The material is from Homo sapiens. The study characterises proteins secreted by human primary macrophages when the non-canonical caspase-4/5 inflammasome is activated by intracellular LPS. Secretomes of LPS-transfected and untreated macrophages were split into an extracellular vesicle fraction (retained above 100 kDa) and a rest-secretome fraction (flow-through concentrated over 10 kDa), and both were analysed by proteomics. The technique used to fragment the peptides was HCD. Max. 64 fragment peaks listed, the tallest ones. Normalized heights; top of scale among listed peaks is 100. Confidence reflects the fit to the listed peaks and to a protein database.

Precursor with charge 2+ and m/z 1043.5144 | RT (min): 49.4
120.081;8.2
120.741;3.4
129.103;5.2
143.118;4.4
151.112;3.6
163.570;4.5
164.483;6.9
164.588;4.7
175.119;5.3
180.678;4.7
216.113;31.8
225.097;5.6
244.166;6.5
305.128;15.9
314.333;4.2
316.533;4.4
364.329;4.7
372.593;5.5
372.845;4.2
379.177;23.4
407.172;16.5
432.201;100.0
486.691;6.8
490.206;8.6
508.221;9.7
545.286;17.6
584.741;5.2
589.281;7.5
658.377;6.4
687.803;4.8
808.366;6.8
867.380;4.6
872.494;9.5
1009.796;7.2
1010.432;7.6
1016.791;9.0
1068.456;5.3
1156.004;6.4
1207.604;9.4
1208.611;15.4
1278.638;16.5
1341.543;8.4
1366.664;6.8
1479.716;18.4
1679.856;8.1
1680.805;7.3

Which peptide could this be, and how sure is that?
GWYTVNSAYGDTIIIPC(+57.02)R
Probability: 99%
Also possible: none in contention

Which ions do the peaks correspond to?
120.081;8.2 unassigned
120.741;3.4 unassigned
129.103;5.2 unassigned
143.118;4.4 unassigned
151.112;3.6 unassigned
163.570;4.5 unassigned
164.483;6.9 unassigned
164.588;4.7 unassigned
175.119;5.3 y1
180.678;4.7 unassigned
216.113;31.8 a2
225.097;5.6 unassigned
244.166;6.5 unassigned
305.128;15.9 unassigned
314.333;4.2 unassigned
316.533;4.4 unassigned
364.329;4.7 unassigned
372.593;5.5 unassigned
372.845;4.2 unassigned
379.177;23.4 a3
407.172;16.5 b3
432.201;100.0 y3
486.691;6.8 unassigned
490.206;8.6 b4-H2O
508.221;9.7 b4
545.286;17.6 y4
584.741;5.2 unassigned
589.281;7.5 b5-H2O
658.377;6.4 y5
687.803;4.8 unassigned
808.366;6.8 b7
867.380;4.6 unassigned
872.494;9.5 y7
1009.796;7.2 unassigned
1010.432;7.6 unassigned
1016.791;9.0 unassigned
1068.456;5.3 unassigned
1156.004;6.4 unassigned
1207.604;9.4 y10
1208.611;15.4 unassigned
1278.638;16.5 y11
1341.543;8.4 unassigned
1366.664;6.8 unassigned
1479.716;18.4 y13
1679.856;8.1 y15
1680.805;7.3 unassigned

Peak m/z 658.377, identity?
m/z 658.377 = y5; the last 5 residues (IIPCR), charge 1+.

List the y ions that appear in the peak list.
y1, y3, y4, y5, y7, y10, y11, y13 and y15.

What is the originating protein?
CD166 antigen (ALCAM, Q13740), residues 27 to 44.